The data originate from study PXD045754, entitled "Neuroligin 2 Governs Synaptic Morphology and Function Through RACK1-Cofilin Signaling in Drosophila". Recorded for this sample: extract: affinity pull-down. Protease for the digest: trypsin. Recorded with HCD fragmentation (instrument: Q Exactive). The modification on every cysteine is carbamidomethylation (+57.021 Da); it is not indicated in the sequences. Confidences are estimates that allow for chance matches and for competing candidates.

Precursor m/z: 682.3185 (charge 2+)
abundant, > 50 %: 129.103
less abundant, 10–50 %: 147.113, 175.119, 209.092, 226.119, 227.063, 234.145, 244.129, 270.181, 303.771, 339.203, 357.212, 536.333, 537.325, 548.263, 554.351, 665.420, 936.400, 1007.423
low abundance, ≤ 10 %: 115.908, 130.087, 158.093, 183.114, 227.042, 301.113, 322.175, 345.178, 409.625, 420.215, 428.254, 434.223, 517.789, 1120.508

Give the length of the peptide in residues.
A total of 13 residues.

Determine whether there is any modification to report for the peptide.
No, none to report.

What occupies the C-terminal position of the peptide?
Lysine [K].

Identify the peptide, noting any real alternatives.
#1 DKLAGSEDNAESK: almost certain

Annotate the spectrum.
[(129.103, "y1-H2O"), (130.087, "y1-NH3"), (147.113, "y1"), (226.119, "b2-H2O"), (234.145, "y2"), (244.129, "b2"), (301.113, "int DNA"), (339.203, "b3-H2O"), (345.178, "y3-H2O"), (357.212, "b3"), (428.254, "b4"), (434.223, "y4"), (548.263, "y5"), (936.400, "y9"), (1007.423, "y10"), (1120.508, "y11")]

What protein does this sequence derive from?
ribose-phosphate diphosphokinase (Prps, Q9VT33), residues 148 to 160.

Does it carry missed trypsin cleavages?
The number of missed sites is 1: after K2.

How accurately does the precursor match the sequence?
The calculated m/z equals 682.3204; accordingly, the error equals -2.8 ppm.